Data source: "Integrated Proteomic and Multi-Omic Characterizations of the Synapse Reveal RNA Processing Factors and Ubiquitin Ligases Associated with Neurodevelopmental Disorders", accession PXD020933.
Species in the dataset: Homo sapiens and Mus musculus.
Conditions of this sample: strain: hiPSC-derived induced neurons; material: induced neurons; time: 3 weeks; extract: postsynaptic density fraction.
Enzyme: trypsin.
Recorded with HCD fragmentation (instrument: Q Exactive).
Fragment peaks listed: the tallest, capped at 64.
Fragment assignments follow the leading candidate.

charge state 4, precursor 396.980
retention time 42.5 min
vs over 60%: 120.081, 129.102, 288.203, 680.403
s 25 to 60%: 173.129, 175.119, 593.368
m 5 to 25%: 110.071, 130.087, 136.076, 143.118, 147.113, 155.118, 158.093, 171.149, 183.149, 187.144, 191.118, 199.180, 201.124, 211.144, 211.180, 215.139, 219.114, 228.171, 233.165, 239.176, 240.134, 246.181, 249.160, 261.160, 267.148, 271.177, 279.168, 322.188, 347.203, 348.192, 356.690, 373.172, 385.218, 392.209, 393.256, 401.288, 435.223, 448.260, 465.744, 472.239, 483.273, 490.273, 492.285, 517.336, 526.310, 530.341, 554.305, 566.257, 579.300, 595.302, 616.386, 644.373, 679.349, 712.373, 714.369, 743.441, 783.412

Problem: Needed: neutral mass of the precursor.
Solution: In daltons, 1583.891, from (m/z − 1.00728) × 4.

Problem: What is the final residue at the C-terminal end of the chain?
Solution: Arginine (R).

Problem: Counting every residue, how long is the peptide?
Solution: 13 amino acid residues.

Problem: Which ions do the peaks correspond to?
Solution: y1 = 175.12 | y2 = 288.20 | y3 = 401.29 | y5 = 644.37 | y6 = 743.44 | b2 = 228.17 | b4 = 472.24 | b6 = 714.37 | y1-NH3 = 158.09 | y2-NH3 = 271.18 | y8-NH3 2+ = 492.29 | b2-NH3 = 211.14 | internal-KED = 373.17

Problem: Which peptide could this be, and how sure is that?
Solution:
1. VKEDLEKVNEILR - 99%

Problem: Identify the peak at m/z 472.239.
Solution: The ion observed at m/z 472.239 is b4. It represents the first 4 residues (VKED), charge 1+.

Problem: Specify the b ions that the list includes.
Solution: b2, b4 and b6.

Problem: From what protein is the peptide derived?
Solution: Ankyrin-2 (ANK2, Q01484, Homo sapiens), residues 1555 to 1567.

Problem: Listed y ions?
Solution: y1, y2, y3, y5 and y6.